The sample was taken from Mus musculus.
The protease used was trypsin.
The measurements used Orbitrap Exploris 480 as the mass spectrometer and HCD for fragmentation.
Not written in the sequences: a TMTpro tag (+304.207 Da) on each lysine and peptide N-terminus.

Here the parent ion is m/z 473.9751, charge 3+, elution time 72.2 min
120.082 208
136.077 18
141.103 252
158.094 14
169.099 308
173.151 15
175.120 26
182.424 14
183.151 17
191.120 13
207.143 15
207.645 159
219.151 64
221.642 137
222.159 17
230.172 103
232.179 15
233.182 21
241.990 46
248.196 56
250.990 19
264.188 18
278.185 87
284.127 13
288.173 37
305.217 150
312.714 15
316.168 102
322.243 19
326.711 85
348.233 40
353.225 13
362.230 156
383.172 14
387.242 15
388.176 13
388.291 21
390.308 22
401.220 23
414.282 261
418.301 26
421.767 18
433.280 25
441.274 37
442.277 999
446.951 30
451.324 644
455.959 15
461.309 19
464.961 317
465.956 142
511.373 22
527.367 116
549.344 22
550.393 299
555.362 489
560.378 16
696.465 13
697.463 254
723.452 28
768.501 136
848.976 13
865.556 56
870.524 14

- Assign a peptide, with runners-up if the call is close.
  HLPAFVK
Chance of being right: 99%

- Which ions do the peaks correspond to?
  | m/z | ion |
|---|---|
| 120.082 | imm F |
| 141.103 | int(PA-CO) |
| 169.099 | int(PA) |
| 221.642 | b1^2 |
| 278.185 | b2^2 |
| 305.217 | intact tag |
| 316.168 | int(PAF) |
| 326.711 | b3^2 |
| 353.225 | b4-H2O^2 |
| 362.230 | b4^2 |
| 414.282 | a1 |
| 433.280 | y5^2 |
| 442.277 | b1 |
| 451.324 | y1 |
| 527.367 | a2 |
| 550.393 | y2 |
| 555.362 | b2 |
| 697.463 | y3 |
| 723.452 | b4 |
| 768.501 | y4 |
| 865.556 | y5 |
| 870.524 | b5 |

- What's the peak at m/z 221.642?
  Peak at m/z 221.642, assigned b1^2: the first residue (H), charge 2+.

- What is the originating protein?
  TELO2-interacting protein 2 (Tti2, Q8BGV4), residues 366 to 372.

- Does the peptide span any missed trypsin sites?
  No missed sites.

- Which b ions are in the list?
  b1, b2, b3, b4 and b5.